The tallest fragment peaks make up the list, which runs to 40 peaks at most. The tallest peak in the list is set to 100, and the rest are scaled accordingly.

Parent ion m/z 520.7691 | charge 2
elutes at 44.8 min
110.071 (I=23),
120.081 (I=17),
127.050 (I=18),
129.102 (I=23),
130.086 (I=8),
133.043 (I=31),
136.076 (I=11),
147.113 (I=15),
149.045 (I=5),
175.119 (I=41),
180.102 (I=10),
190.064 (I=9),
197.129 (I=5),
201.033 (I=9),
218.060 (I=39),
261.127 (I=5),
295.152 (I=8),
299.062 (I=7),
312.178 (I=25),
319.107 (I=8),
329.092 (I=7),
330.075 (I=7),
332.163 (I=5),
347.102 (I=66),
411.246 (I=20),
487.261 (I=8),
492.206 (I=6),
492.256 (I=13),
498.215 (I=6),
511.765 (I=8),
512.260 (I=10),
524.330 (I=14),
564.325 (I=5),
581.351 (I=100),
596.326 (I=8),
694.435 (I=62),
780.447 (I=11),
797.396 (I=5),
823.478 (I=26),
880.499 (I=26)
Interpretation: C[Carbamidomethyl]GELGLVHR, 99%
Mods: carbamidomethylation on C1
Precursor error: +0.3 ppm
Matched intensity: 73%
Cleavages seen: 8 of 8
Protein match: Threonine--tRNA ligase (thrS, A0A857DG65)
Location: 354-362
Organism: Dehalobacter restrictus
Observed mass: 1039.524 Da
Matched peaks: 175.12 = y1 | 312.18 = y2 | 411.25 = y3 | 524.33 = y4 | 581.35 = y5 | 694.44 = y6 | 823.48 = y7 | 880.50 = y8 | 218.06 = b2 | 347.10 = b3 | 295.15 = y2-NH3 | 564.33 = y5-NH3 | 329.09 = b3-H2O | 133.04 = a1 | 190.06 = a2 | 319.11 = a3 | 511.77 = precursor-H2O++ | 512.26 = precursor-NH3++ | 110.07 = imm(H)

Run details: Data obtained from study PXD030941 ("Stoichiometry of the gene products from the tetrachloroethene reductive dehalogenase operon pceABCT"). Sample: Dehalobacter restrictus. Protease for the digest: trypsin. The mass spectrometer used was Orbitrap Exploris 480, with HCD as the fragmentation method.